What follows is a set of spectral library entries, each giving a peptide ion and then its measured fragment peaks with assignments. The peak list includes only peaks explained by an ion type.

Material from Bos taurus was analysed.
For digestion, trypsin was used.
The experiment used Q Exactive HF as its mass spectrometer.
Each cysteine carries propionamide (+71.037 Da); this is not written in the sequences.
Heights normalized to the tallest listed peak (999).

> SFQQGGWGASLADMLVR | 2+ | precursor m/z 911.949
159.091 108 imm W
175.119 229 y1
207.113 408 a2
235.108 172 b2
257.123 162 int. QQ
274.186 104 y2
276.133 82 int. FQ
363.164 158 b3
387.274 97 y3
518.312 317 y4
633.334 138 y5
704.372 184 y6
785.893 218 y15-H2O^2
817.449 128 y7
904.493 396 y8
975.536 299 y9
1032.548 999 y10
1218.617 247 y11
1275.660 295 y12
1332.673 655 y13
1443.714 86 y14-NH3
1460.719 157 y14
Reliability: very high

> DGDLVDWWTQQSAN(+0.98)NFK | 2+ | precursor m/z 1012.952
147.113 129 y1
159.092 96 imm W
288.082 999 b3
294.181 212 y2
328.188 95 int. DLV
373.170 358 a4
401.166 594 b4
408.223 332 y3
500.232 152 b5
523.247 500 y4
594.286 255 y5
597.259 91 b6-H2O
615.260 95 b6
681.319 434 y6
792.356 141 y7-NH3
801.330 161 b7
809.386 177 y7
920.397 130 y8-NH3
1021.457 106 y9-NH3
1038.482 912 y9
1224.568 527 y10
1410.628 348 y11
1525.666 605 y12
Reliability: high

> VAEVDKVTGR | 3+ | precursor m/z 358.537
84.045 422 imm E-H2O
84.081 823 imm K-NH3
102.055 401 imm E
143.118 885 a2
171.113 547 b2
175.118 892 y1
232.140 569 y2
333.188 783 y3
387.727 547 y7^2
432.257 925 y4
443.242 653 y8-H2O^2
452.250 383 y8^2
487.768 999 y9^2
560.350 408 y5
675.375 663 y6
774.449 274 y7
Reliability: very high

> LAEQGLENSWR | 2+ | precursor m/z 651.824
101.071 169 imm Q
102.055 155 imm E
157.134 646 a2
173.091 95 int. AE-CO
175.119 250 y1
185.129 747 b2
201.088 176 int. AE
240.100 205 int. EQ-H2O
258.109 145 int. EQ
314.171 145 b3
361.197 111 y2
448.230 110 y3
486.239 147 y8-H2O^2
562.272 372 y4
643.309 86 parent-NH3^2
691.316 558 y5
804.393 174 y6
861.417 999 y7
972.460 153 y8-NH3
989.478 340 y8
1118.519 248 y9
Reliability: very high